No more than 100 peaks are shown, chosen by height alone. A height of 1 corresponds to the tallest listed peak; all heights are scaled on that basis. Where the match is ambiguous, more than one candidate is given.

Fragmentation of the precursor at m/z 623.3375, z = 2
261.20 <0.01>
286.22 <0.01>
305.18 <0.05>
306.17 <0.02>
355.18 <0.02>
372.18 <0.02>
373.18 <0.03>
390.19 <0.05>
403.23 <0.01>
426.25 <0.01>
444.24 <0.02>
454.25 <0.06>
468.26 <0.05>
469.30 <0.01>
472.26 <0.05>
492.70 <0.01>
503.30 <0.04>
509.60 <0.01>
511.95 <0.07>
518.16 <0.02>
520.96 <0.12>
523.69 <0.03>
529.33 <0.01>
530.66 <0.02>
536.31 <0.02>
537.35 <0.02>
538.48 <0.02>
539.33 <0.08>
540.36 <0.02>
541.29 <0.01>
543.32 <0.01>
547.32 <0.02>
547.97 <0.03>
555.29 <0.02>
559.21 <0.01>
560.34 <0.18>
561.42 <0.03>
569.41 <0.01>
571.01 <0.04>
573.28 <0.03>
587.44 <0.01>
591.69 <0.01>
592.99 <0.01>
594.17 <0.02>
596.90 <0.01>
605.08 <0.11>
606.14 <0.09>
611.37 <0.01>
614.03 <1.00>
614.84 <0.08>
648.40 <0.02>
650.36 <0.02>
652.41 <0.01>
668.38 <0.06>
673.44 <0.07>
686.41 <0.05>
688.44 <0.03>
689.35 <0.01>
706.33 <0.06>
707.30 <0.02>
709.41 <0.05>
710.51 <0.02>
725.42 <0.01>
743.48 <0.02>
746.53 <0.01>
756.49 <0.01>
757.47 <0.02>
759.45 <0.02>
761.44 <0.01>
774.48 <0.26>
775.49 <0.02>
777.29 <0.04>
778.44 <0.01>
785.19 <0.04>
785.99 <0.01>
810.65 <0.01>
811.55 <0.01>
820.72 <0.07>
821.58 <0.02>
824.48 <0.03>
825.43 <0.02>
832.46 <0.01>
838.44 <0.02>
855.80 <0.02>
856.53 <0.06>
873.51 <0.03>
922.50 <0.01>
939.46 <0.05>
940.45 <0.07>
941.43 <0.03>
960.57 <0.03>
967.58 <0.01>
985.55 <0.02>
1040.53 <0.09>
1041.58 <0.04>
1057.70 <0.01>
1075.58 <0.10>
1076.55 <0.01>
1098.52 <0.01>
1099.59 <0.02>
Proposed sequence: AVDSVTLGIENK - near certain, 99%
Molecular formula: C53H92N14O20 | Calculated mass: 1244.6612 Da | Explained intensity: 49% | Neutral mass: 1244.660 Da
Assignments: 390.19 -> y3 | 503.30 -> y4 | 560.34 -> y5 | 673.44 -> y6 | 774.48 -> y7 | 873.51 -> y8 | 960.57 -> y9 | 1075.58 -> y10 | 472.26 -> b5 | 573.28 -> b6 | 686.41 -> b7 | 743.48 -> b8 | 985.55 -> b10 | 372.18 -> y3-H2O | 454.25 -> b5-H2O | 668.38 -> b7-H2O | 838.44 -> b9-H2O | 614.03 -> precursor-H2O(2+) | 561.42 -> y5 isotope | 775.49 -> y7 isotope | 1076.55 -> y10 isotope

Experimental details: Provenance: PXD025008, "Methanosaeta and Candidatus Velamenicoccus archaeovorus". Sample conditions: run type: fraction series; organism: Methanosaeta and Candidatus Velamenicoccus archaeovorus (enrichment culture); material: cells; medium: methanogenic medium with limonene as carbon source; extract: 10 000 S pellet (10kS cells); fraction: gel slice 02. The protease here was trypsin. Recorded with CID fragmentation (instrument: LTQ Orbitrap Velos). Fragments were measured at unit resolution, so match them within 0.5 m/z.